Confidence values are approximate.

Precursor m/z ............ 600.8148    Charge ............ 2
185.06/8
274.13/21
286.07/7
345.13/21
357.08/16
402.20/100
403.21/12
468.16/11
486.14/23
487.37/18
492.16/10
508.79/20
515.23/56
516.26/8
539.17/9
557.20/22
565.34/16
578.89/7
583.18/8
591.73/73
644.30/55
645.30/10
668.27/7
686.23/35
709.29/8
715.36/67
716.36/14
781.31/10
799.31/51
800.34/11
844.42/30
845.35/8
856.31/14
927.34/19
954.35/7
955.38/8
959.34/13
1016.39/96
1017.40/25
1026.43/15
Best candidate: ALGDEAELGAVR - 99%
PTMs: none | Monoisotopic mass: 1199.6146 Da | Bonds covered: 11 of 11 | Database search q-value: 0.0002 | Observed mass: 1199.615 Da
Fragment annotation: y2+ +VR 274.13, y3+ +A 345.13, y4+ +G 402.20, y5+ +L 515.23, y6+ +E 644.30, y7+ +A 715.36, y8+ +E 844.42, y9+ +D 959.34, y10+ +G 1016.39, y10++ 508.79, y11++ +L 565.34, b2+ +AL 185.06, b4+ +GD 357.08, b5+ +E 486.14, b6+ +A 557.20, b7+ +E 686.23, b8+ +L 799.31, b9+ +G 856.31, b10+ +A 927.34, b11+ +V 1026.43, b5-H2O+ 468.16, b6-H2O+ 539.17, b7-H2O+ 668.27, b8-H2O+ 781.31, precursor-H2O++ 591.73, y4+ isotope 403.21, y5+ isotope 516.26, y6+ isotope 645.30, y7+ isotope 716.36, b8+ isotope 800.34, y8+ isotope 845.35, y10+ isotope 1017.40

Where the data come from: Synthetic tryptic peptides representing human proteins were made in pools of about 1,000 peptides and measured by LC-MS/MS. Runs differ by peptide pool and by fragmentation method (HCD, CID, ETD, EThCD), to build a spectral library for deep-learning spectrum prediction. Sample details: run type: standard; material: synthetic tryptic peptide pool. For these measurements the instrument was Orbitrap Fusion ETD and fragmentation was done by CID. Low-resolution MS/MS; allow 0.5 m/z on fragment masses. The sample consists of synthetic peptides.